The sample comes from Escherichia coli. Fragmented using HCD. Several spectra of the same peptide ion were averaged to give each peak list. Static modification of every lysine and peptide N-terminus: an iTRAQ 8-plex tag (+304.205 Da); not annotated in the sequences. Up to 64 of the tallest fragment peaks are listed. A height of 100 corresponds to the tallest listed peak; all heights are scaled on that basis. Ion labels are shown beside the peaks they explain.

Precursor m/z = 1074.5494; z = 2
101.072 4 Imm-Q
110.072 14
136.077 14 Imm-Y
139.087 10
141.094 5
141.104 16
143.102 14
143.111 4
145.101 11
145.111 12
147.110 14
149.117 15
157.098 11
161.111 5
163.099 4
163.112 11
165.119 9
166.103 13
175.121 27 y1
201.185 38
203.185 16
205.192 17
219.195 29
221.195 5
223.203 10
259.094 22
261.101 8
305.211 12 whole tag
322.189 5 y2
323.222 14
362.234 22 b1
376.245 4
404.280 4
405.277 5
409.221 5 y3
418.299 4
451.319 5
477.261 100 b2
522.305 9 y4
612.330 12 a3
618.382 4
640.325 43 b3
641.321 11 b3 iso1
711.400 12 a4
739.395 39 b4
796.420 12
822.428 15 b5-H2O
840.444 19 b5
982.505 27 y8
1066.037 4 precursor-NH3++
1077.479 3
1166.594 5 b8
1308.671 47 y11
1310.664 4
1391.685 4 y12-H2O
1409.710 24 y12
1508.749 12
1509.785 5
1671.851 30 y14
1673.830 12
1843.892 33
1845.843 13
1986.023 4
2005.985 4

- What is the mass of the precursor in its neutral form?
  2147.084 Da, from (m/z − 1.00728) × 2.

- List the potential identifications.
  #1 GDYVTPTQPFSELSFR | 0.99

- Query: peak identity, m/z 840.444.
  The ion b5 gives the peak at m/z 840.444; it corresponds to the first 5 residues (GDYVT), charge 1+.